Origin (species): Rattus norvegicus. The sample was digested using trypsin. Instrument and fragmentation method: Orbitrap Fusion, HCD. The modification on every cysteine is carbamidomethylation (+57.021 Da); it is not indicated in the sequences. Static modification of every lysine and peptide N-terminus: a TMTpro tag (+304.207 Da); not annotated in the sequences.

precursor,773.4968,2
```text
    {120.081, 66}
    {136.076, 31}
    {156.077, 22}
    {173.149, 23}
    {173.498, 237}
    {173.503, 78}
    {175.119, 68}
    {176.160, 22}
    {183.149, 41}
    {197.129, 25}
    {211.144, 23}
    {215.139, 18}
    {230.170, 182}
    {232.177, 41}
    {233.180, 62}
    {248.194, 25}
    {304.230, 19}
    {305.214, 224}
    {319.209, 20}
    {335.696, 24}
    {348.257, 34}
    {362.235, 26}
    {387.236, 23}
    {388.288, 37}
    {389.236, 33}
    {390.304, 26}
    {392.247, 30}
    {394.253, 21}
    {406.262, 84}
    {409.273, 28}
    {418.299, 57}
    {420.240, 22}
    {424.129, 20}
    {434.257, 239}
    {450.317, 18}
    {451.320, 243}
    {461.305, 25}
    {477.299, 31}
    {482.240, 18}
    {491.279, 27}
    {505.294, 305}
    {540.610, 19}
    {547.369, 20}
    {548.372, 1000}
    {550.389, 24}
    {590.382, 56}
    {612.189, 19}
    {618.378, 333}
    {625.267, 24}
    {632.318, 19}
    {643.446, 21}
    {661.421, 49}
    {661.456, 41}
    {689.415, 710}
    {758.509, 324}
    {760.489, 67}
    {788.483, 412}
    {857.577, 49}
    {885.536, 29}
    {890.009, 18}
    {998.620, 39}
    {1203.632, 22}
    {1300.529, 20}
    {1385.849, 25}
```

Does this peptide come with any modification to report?
None.

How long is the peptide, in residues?
9 residues.

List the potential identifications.
* EALAVPLPK, 99%

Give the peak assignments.
| m/z | ion |
|---|---|
| 451.320 | y1 |
| 548.372 | y2 |
| 661.456 | y3 |
| 758.509 | y4 |
| 857.577 | y5 |
| 434.257 | b1 |
| 505.294 | b2 |
| 618.378 | b3 |
| 689.415 | b4 |
| 788.483 | b5 |
| 885.536 | b6 |
| 998.620 | b7 |
| 643.446 | y3-H2O |
| 406.262 | a1 |
| 477.299 | a2 |
| 590.382 | a3 |
| 661.421 | a4 |
| 760.489 | a5 |
| 183.149 | internal PL-CO |
| 197.129 | internal VP |
| 211.144 | internal PL |
| 305.214 | tag ion |

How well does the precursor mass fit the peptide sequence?
That is an error of +0.2 ppm, since the calculated m/z is 773.4966.

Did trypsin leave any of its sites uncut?
Missed sites: 0.

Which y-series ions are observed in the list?
y1, y2, y3, y4 and y5.